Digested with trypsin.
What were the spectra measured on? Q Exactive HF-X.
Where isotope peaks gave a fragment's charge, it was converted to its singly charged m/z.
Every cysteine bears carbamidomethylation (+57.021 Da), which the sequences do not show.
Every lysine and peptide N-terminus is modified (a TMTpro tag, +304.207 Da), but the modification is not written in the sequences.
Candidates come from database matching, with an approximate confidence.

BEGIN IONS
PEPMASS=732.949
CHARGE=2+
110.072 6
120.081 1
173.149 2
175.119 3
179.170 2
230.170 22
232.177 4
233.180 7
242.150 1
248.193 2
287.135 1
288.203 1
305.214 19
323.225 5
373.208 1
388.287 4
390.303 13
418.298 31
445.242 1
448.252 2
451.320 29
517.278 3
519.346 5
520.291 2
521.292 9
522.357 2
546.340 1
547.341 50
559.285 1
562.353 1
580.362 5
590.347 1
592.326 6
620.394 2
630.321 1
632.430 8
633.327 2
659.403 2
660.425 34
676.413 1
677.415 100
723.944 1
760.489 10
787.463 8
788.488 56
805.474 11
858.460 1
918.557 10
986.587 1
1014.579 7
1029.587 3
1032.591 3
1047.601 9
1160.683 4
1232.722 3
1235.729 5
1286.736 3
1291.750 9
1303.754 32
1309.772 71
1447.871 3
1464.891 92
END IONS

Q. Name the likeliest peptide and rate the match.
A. {"LEIQPEK": "secure, 99%"}

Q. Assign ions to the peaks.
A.
- int. IQ, 242.150
- tag ion, 305.214
- a1, 390.303
- b1, 418.298
- y1, 451.320
- a2, 519.346
- b2, 547.341
- y2-H2O, 562.353
- y2, 580.362
- a3, 632.430
- y3-H2O, 659.403
- b3, 660.425
- y3, 677.415
- parent-H2O++, 723.944
- a4, 760.489
- y4-H2O, 787.463
- b4, 788.488
- y4, 805.474
- y5, 918.557
- a6, 986.587
- b6, 1014.579
- y6-H2O, 1029.587
- y6, 1047.601
- parent, 1464.891

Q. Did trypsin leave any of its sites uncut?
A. Count: 0.